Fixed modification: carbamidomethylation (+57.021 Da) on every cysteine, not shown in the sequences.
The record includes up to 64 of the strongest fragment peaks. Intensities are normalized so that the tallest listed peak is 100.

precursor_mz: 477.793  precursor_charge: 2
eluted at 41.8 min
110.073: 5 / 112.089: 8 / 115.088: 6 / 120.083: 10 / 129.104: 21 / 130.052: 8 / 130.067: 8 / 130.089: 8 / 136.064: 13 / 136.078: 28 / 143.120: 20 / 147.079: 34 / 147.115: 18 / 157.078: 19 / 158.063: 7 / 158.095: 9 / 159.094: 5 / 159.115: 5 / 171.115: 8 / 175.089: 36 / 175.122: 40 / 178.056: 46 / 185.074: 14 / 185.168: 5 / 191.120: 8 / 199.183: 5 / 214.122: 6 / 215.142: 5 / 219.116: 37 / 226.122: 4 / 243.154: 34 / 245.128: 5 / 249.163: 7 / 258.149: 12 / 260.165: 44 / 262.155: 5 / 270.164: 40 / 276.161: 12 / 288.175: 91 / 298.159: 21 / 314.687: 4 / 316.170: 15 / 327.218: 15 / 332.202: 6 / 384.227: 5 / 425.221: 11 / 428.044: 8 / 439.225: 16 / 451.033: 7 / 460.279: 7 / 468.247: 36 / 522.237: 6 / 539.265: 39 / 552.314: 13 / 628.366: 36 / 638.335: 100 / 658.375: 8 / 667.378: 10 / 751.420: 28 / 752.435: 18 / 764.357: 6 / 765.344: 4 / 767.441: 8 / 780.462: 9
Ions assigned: no assignments
Possible identities: none found

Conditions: Conditions of this sample: material: bacterial cells; medium: meat simulation medium; time: exponential growth phase. Enzyme: trypsin. How were the spectra acquired? On Q Exactive HF-X, using HCD.